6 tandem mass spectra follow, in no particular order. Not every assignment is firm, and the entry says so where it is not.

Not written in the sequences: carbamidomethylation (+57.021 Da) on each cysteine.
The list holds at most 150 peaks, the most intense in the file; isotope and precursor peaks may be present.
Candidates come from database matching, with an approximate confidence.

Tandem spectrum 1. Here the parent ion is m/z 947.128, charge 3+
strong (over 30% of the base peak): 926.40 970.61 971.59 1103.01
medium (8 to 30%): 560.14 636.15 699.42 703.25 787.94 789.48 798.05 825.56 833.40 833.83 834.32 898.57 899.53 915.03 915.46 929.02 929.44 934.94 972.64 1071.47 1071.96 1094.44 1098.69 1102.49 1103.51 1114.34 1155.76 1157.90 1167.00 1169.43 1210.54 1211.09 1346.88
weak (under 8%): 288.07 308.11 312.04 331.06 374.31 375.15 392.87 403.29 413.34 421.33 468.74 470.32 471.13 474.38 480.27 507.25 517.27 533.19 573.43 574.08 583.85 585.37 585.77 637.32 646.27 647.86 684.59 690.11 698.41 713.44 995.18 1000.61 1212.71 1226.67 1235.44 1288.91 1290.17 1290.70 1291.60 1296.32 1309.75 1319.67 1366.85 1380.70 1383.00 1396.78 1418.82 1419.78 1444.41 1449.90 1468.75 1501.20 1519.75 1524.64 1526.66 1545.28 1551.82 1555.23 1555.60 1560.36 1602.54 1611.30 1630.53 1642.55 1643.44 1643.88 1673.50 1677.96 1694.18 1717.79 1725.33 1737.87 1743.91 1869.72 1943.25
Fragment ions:
* 470.32 = y(4)
* 585.37 = y(5) +D
* 698.41 = y(6) +L
* 899.53 = y(8) +NS
* 970.61 = y(9) +A
* 1098.69 = y(11) +GA
* 1103.01 = y(22)++
* 1167.00 = y(23)++ +E
* 1346.88 = y(26)++ +DML
* 507.25 = b(4)
* 636.15 = b(5) +E
* 1555.60 = b(14)
* 1869.72 = b(18)
* 1071.47 = b(21)++ +ANS
* 1290.70 = b(25)++
* 926.40 = b(18)-H2O++
* 637.32 = b(5) iso1
* 971.59 = y(9) iso1
Peptide matches:
1. FDMLEPGLSSFDTDSVGAANSLDPLLK	0.90
Modified residues: none | Calculated monoisotopic mass: 2838.3633 Da | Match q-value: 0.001 | Observed mass: 2838.362 Da | Residues whose order the peaks leave open: D2-L4, P6-D14, S15-V16, G17-A18, N20-S21, P24-L25, L26-K27

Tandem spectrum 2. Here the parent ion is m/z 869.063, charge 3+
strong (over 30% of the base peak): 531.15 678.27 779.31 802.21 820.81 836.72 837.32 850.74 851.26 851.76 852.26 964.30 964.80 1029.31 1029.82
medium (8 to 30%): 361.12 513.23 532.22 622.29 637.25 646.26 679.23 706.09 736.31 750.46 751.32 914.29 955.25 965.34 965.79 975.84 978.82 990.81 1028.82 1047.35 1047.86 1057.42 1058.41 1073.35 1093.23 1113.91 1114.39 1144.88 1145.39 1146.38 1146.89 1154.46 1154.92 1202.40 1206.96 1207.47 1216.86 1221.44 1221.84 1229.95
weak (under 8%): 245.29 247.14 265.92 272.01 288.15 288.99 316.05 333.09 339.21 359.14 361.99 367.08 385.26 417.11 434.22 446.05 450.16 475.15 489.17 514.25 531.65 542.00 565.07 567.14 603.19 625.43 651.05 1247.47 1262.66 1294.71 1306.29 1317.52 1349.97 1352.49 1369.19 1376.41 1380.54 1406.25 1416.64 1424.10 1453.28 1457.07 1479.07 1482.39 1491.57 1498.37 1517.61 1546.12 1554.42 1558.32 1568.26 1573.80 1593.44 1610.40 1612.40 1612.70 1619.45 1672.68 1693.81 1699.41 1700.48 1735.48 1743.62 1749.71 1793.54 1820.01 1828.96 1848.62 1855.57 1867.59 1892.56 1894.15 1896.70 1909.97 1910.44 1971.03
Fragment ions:
* 333.09 = y(2) +WK
* 434.22 = y(3) +T
* 531.15 = y(4) +P
* 678.27 = y(5) +F
* 779.31 = y(6) +T
* 751.32 = b(7)
* 914.29 = b(8) +Y
* 1498.37 = b(12)
* 964.30 = b(16)++
* 316.05 = y(2)-NH3
* 417.11 = y(3)-NH3
* 513.23 = y(4)-H2O
* 837.32 = y(13)-H2O++
* 1352.49 = b(11)-NH3
* 955.25 = b(16)-H2O++
* 1028.82 = b(17)-H2O++
* 679.23 = y(5) iso1
Peptide matches:
1. ETATSNFYYYEELSQTFPTWK	0.98
Modified residues: none | Calculated monoisotopic mass: 2604.1697 Da | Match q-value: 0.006 | Observed mass: 2604.167 Da | Residues whose order the peaks leave open: E1-F7, Y9-E12, L13-Q15, W20-K21

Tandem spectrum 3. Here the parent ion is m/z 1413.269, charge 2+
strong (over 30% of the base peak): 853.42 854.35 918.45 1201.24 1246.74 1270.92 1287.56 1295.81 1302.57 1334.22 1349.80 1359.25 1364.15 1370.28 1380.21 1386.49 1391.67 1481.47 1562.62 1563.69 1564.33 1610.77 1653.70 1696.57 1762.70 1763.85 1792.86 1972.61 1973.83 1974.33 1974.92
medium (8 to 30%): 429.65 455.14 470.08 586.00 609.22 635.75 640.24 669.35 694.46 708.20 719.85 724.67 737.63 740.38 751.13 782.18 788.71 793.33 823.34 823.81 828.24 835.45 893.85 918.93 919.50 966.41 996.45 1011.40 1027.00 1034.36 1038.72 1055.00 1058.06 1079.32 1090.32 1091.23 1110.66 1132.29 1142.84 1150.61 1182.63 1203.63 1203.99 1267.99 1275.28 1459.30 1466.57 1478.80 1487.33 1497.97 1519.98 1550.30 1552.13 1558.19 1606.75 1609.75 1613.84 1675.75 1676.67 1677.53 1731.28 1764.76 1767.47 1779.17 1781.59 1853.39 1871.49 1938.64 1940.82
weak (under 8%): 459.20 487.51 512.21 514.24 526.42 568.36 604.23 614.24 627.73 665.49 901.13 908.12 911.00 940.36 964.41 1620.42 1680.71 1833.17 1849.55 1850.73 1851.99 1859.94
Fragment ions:
* 470.08 = y(4)
* 640.24 = y(6) +GI
* 918.45 = y(8) +MF
* 1090.32 = y(10) +GD
* 1349.80 = y(12) +MQ
* 1562.62 = y(15) +GVG
* 1675.75 = y(16) +L
* 1762.70 = y(17) +S
* 1972.61 = y(19) +PL
* 455.14 = b(4)
* 568.36 = b(5) +L
* 853.42 = b(8) +DVA
* 1150.61 = b(11) +PLS
* 1792.86 = b(18)
* 665.49 = b(6)-H2O
* 835.45 = b(8)-H2O
* 782.18 = b(7) or y(15)++
* 1091.23 = y(10) iso1
* 1676.67 = y(16) iso1
* 1763.85 = y(17) iso1
Peptide matches:
1. DLLLLDVAPLSLGVGMQGDMFGIVVPR	0.90
Modified residues: none | Calculated monoisotopic mass: 2824.5231 Da | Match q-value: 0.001 | Observed mass: 2824.523 Da | Residues whose order the peaks leave open: D1-L4, D6-A8, P9-L10, G13-G15, M16-Q17, M20-F21, G22-I23, V24-R27

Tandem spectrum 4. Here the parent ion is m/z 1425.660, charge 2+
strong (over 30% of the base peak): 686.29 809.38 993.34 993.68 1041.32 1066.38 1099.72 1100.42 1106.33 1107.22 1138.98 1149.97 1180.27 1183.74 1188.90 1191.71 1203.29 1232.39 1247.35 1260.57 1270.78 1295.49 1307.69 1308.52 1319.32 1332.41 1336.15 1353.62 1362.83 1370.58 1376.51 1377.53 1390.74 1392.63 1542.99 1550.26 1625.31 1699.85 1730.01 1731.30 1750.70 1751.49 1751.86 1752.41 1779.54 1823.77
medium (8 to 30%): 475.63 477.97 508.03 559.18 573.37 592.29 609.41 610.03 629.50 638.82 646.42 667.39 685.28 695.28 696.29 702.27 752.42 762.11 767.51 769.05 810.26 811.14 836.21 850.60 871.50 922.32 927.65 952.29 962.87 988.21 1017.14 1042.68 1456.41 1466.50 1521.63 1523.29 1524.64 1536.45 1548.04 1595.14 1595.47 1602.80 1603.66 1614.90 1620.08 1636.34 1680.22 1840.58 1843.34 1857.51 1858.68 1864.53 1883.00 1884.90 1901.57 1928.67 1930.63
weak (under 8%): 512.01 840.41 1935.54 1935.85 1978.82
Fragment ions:
* 695.28 = y(6)
* 809.38 = y(7) +N
* 922.32 = y(8) +I
* 993.34 = y(9) +A
* 1106.33 = y(10) +I
* 1521.63 = y(14)
* 1750.70 = y(16) +ND
* 686.29 = b(6)
* 1100.42 = b(10)
* 1928.67 = b(18)
* 559.18 = a(5)
* 810.26 = y(7) iso1
Peptide matches:
1. DNMLLVDDAINDDNSVIAINSNTMDK	0.90
Modified residues: none | Calculated monoisotopic mass: 2849.3059 Da | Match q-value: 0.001 | Observed mass: 2849.305 Da | Residues whose order the peaks leave open: D1-V6, D7-I10, N11-D12, D13-V16, S21-K26

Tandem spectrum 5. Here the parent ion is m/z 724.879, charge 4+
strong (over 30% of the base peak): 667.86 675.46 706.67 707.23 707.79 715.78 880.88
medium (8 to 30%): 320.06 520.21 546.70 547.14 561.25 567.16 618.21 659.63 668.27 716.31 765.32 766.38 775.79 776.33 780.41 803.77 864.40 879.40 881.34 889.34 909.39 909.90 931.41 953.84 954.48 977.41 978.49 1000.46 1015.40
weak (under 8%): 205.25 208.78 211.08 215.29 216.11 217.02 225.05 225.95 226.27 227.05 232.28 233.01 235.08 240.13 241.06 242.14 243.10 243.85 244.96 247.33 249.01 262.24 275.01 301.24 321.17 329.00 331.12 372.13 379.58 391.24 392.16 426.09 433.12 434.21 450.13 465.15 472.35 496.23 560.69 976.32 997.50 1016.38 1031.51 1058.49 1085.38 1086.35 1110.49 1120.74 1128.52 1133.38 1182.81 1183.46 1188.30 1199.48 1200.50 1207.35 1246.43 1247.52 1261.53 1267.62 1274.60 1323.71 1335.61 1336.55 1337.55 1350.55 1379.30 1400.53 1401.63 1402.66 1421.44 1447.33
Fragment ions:
* 675.46 = y(6)
* 775.79 = y(14)++
* 803.77 = y(15)++ +G
* 909.39 = y(17)++ +LP
* 1015.40 = y(19)++ +LV
* 329.00 = b(4)
* 780.41 = b(15)++
* 472.35 = y(4)-NH3
* 1058.49 = y(10)-NH3
Peptide matches:
1. GGLTYNDFLVLPGLVDFPSSEVSLQTK	0.45
2. LRNYCKIHHISPVEAPSLTQTSSTR as its M+1 isotope	0.10
The evidence is split between these peptides.
Observed mass: 2895.487 Da

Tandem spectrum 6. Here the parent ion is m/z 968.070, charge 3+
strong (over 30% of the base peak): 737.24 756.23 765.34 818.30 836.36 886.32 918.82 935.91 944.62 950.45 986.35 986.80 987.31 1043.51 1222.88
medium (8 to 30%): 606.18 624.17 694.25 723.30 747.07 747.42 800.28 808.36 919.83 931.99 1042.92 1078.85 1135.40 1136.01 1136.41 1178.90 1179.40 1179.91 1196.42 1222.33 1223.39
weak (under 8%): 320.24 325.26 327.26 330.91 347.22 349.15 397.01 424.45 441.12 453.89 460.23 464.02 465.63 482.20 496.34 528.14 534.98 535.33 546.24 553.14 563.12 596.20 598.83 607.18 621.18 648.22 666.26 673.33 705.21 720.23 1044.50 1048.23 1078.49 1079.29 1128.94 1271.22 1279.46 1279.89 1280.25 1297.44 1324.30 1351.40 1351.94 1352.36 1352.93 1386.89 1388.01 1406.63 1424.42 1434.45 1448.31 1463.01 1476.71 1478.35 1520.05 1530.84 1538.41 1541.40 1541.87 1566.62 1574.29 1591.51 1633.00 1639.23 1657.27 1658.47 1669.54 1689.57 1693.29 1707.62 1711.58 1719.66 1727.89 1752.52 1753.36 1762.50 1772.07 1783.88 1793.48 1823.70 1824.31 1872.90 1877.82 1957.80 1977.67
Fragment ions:
* 1196.42 = y(11)
* 598.83 = y(11)++
* 553.14 = y(15)+++
* 886.32 = y(16)++ +D
* 986.35 = y(18)++ +SL
* 1042.92 = y(19)++ +I
* 1078.85 = y(20)++ +A
* 1279.46 = y(24)++
* 747.42 = b(8)
* 818.30 = b(9) +A
* 624.17 = b(13)++
* 673.33 = y(7)-NH3
* 800.28 = b(9)-H2O
* 1135.40 = b(22)++ or y(21)++
* 1178.90 = b(23)++ or y(22)++
* 1222.33 = b(24)++ or y(23)++
Peptide matches:
1. EAGSNSSNAISLDDDDDDEDFGSSPSKK	0.90
Modified residues: none | Calculated monoisotopic mass: 2901.1908 Da | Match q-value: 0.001 | Observed mass: 2901.188 Da | Residues whose order the peaks leave open: E1-S4, N5-N8, S11-L12, D18-K28

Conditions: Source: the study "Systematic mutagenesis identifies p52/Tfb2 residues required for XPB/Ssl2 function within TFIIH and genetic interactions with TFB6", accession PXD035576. Source species: Saccharomyces cerevisiae. Digest: trypsin. The mass spectrometer used for acquisition was Orbitrap Eclipse. Fragment tolerance: 0.5 m/z.